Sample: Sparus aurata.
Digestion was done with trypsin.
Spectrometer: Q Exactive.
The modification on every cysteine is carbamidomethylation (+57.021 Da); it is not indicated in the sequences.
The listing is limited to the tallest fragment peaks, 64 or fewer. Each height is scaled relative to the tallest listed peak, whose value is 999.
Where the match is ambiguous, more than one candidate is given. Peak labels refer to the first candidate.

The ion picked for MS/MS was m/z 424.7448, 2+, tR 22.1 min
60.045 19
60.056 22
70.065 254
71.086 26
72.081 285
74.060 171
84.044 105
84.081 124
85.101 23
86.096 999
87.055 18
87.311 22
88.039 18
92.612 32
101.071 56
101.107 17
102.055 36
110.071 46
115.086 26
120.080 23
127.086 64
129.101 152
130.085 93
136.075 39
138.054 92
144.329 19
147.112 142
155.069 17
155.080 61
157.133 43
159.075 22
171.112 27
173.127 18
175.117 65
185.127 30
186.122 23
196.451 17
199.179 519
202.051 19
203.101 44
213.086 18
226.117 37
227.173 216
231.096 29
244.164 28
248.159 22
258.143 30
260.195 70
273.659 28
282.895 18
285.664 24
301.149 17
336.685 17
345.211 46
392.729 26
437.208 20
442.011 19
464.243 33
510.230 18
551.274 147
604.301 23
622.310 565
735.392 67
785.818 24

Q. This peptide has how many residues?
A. Number of residues: 8.

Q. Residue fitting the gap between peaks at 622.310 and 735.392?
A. With a residue mass of 113.084, leucine or isoleucine (L/I) matches the gap of 113.082.

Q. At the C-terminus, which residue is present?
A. R, that is, arginine.

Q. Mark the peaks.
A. {"imm S": 60.045, "imm T": 74.060, "imm L/I": 86.096, "int LA-CO": 157.133, "int AS": 159.075, "y1+": 175.117, "int LA": 185.127, "a2+": 199.179, "int TT": 203.101, "b2+": 227.173, "y4+": 464.243, "y5+": 551.274, "y6-H2O+": 604.301, "y6+": 622.310, "y7+": 735.392}

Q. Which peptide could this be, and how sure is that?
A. LLASSTTR
Probability correct: 0.99

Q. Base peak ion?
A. Identity of m/z 86.096: imm L/I - the immonium ion of leucine or isoleucine.

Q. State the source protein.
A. Periplakin (PPL, A0A671V0I1), residues 197 to 204.

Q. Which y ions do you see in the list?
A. y1, y4, y5, y6 and y7.